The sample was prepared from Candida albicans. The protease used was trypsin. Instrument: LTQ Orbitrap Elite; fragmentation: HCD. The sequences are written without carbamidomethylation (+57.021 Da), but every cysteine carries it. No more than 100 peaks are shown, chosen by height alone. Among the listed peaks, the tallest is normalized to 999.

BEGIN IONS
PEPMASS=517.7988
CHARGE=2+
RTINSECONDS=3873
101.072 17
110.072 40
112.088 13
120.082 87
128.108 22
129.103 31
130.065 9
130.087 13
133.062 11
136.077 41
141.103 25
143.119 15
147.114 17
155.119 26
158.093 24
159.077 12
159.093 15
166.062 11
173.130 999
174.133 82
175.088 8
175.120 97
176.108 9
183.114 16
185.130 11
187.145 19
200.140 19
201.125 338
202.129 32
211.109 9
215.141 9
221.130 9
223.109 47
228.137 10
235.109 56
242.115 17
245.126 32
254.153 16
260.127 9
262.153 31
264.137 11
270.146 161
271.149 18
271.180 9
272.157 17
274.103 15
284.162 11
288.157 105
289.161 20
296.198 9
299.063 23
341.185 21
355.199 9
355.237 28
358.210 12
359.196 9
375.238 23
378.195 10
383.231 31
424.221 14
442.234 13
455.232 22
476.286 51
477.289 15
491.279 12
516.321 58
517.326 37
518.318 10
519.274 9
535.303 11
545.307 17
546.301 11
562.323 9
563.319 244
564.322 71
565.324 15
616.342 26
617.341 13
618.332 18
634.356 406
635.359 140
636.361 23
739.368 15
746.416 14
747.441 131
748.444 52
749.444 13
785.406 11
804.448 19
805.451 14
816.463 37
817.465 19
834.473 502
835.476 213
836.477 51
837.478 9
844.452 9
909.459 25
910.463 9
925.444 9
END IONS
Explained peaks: 173.13: a_2; 834.47: y_8; 634.36: y_6; 201.13: b_2; 563.32: y_5; 835.48: y_8 iso1; 270.15: b_3-H2O; 635.36: y_6 iso1; 747.44: y_7; 288.16: b_3; 175.12: y_1; 174.13: a_2 iso1; 564.32: y_5 iso1; 748.44: y_7 iso1; 476.29: y_4; 836.48: y_8 iso2; 816.46: y_8-H2O; 202.13: b_2 iso1; 245.13: y_2-NH3; 383.23: b_4-H2O; 262.15: y_2; 616.34: y_6-H2O; 158.09: y_1-NH3; 636.36: y_6 iso2; 375.24: y_3; 289.16: b_3 iso1; 187.15: internal TI-CO; 817.47: y_8-H2O iso1; 271.15: b_3-H2O iso1; 545.31: y_5-H2O; 242.12: internal AST-H2O; 183.11: b_2-H2O; 565.32: y_5 iso2; 477.29: y_4 iso1; 112.09: imm(R-NH3); 617.34: y_6-H2O iso1; 749.44: y_7 iso2; 358.21: y_3-NH3; 159.08: internal AS; 185.13: internal LA; 215.14: internal TI; 837.48: y_8 iso3; 359.20: internal SLAS; 260.13: internal AST
Peptide: SLSLASTISR
Assignment confidence: 0.99
Mods: none | Calculated monoisotopic mass: 1033.5768 Da | Explained intensity: 79% | Cleavages seen: 8 of 9 | From protein: Copper transport protein CTR1 (CTR1, Q59NP1) | Position in protein: 180-189 | Order taken from the database: S1-L2